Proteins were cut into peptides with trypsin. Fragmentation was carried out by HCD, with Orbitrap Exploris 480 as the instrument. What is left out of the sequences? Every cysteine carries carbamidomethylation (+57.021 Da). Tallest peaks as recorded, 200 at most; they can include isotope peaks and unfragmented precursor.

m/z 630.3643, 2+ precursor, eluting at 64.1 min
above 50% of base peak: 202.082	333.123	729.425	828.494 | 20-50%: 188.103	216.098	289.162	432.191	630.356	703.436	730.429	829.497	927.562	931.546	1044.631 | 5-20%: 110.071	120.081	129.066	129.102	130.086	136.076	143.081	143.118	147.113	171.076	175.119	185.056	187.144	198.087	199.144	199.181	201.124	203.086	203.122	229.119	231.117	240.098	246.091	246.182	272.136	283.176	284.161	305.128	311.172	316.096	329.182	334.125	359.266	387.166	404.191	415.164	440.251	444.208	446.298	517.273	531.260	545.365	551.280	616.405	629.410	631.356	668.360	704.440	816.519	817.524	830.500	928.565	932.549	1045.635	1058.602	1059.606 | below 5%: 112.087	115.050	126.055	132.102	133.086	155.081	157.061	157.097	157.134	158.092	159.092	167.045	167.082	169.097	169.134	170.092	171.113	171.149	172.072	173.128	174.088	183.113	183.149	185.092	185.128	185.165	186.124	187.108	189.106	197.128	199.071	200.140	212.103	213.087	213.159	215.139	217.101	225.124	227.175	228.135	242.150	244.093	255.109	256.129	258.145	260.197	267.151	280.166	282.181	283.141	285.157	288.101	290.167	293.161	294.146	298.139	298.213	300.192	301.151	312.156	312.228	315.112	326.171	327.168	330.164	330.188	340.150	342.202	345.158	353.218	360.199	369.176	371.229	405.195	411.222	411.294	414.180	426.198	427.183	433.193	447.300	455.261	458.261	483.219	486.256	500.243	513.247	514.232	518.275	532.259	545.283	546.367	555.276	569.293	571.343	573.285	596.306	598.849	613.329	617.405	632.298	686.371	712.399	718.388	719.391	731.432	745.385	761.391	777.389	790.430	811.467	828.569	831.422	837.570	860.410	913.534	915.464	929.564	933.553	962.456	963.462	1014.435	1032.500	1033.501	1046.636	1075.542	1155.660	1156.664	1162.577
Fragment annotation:
147.113	y1
246.182	y2
359.266	y3
446.298	y4
545.365	y5
616.405	y6
703.436	y7
816.519	y8
931.546	y9
1044.631	y10
216.098	b2
329.182	b3
444.208	b4
129.102	y1-H2O
130.086	y1-NH3
300.192	y6-NH3^2+
913.534	y9-H2O
198.087	b2-H2O
199.071	b2-NH3
311.172	b3-H2O
312.156	b3-NH3
426.198	b4-H2O
427.183	b4-NH3
188.103	a2
258.145	int. SAV
330.164	int. TLD
342.202	int. LDL
371.229	int. LSAV
189.106	a2 M+1
217.101	b2 M+1
447.300	y4 M+1
546.367	y5 M+1
617.405	y6 M+1
704.440	y7 M+1
817.524	y8 M+1
932.549	y9 M+1
933.553	y9 M+2
1045.635	y10 M+1
1046.636	y10 M+2
Call: NTLDLSAVSLVK [99%]
Modified residues: none | Share of listed intensity explained: 26% | Bond coverage: 10 of 11 | Precursor neutral mass: 1258.714 Da